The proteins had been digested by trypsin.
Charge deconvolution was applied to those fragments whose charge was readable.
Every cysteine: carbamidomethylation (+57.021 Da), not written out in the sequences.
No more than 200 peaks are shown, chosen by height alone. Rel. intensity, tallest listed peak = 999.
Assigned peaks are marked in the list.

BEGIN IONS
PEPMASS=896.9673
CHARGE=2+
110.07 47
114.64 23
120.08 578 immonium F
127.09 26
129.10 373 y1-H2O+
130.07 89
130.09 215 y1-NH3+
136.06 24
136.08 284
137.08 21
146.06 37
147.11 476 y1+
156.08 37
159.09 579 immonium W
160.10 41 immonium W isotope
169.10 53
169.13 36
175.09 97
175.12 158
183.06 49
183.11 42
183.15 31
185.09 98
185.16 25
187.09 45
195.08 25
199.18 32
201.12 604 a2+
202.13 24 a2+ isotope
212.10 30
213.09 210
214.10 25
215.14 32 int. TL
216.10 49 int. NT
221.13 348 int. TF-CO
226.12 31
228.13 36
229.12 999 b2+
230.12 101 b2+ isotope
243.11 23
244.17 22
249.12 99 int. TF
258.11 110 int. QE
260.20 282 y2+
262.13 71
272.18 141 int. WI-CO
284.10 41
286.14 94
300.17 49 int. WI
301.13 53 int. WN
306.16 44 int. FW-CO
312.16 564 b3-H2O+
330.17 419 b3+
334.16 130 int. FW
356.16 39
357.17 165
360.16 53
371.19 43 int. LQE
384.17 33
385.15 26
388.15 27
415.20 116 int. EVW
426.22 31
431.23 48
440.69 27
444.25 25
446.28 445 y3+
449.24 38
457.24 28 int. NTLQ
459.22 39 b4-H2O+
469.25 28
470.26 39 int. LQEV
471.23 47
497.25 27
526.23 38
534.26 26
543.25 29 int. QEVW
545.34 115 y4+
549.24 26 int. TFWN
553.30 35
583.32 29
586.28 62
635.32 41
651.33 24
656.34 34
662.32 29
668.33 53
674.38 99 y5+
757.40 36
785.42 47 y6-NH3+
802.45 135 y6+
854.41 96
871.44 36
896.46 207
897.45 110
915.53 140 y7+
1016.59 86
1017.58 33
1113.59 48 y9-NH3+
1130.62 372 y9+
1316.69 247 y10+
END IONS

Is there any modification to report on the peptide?
None to report.

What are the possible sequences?
- VETFWNTLQEVWIK, probability 99%

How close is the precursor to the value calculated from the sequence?
Calculated m/z: 896.9671; error: +0.3 ppm.

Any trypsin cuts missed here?
Count: 0.

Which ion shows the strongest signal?
The peak at m/z 229.12 is assigned to b2+, which represents the first 2 residues (VE), charge 1+.